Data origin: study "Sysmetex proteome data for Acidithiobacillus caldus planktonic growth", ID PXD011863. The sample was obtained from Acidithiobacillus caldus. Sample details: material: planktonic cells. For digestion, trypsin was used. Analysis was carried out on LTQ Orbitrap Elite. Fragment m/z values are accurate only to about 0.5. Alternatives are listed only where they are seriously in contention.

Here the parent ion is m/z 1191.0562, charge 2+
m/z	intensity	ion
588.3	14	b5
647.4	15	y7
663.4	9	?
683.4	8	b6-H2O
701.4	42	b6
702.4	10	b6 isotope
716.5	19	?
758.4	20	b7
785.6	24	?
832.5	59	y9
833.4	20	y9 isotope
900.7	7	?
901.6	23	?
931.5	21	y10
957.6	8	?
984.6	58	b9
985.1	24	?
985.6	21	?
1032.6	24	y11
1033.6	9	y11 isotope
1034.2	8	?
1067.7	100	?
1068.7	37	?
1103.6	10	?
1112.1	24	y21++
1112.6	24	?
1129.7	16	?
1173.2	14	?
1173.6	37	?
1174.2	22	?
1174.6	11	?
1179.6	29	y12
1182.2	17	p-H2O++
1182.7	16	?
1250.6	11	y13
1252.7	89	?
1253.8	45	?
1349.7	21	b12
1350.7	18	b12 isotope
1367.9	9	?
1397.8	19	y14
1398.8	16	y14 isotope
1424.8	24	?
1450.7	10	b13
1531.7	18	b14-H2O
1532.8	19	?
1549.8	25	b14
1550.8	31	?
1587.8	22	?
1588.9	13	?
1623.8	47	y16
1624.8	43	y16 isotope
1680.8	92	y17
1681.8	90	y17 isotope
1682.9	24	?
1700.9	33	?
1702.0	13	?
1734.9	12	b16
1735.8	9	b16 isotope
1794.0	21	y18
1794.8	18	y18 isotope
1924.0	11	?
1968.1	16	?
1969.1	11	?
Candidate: TGHYEIGPEFAFTVGQGGPSSDK
Conf.: very strong, 99%
Lower-ranked matches: n/a
Mods: none
Elemental formula: C106H153N27O36
Theoretical neutral mass: 2380.0972 Da
Mass error: +0.3 ppm
Matched intensity: 51%
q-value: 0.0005
Protein match: Uncharacterized protein (BAE27_11015, A0A1E7YL00)
Position in protein: 35-57
Neutral mass: 2380.098 Da
Residues whose order the peaks leave open: T1-G2, H3-E5, P8-E9, G15-Q16, G17-K23